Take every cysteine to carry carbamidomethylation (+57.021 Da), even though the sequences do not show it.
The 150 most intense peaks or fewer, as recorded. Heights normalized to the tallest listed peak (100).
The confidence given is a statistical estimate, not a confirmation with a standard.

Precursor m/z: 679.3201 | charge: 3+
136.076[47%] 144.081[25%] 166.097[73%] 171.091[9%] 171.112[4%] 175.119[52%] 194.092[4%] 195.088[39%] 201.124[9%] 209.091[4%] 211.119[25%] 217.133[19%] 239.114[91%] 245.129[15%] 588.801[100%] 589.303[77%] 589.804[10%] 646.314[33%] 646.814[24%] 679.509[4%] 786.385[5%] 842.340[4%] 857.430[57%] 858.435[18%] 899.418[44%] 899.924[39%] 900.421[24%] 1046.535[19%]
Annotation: 175.119 [y1]; 857.430 [y6]; 588.801 [y8 2+]; 646.314 [y9 2+]; 899.418 [y13 2+]; 239.114 [b2]; 842.340 [b7-H2O]; 211.119 [a2]; 217.133 [int PF-CO]; 245.129 [int PF]; 136.076 [Imm-Y]; 589.303 [y8 2+ isotope]; 589.804 [y8 2+ 2nd isotope]; 646.814 [y9 2+ isotope]; 858.435 [y6 isotope]; 899.924 [y13 2+ isotope]; 900.421 [y13 2+ 2nd isotope]
Peptide matches:
- HTPFFN(deam)N(deam)YRPQFYFR (probable, 85%)
Chemical formula: C99H126N24O24
Theoretical neutral mass: 2034.9377 Da
Mass error: +0.4 ppm
Share of listed intensity explained: 78%
Backbone bonds with an ion: 5 of 14
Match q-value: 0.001
Measured neutral mass: 2034.938 Da
Order not shown by the fragments: H1-T2, P3-N6, Y8-R9, P10-F14

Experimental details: The proteins underwent trypsin digestion. Instrument | Q Exactive.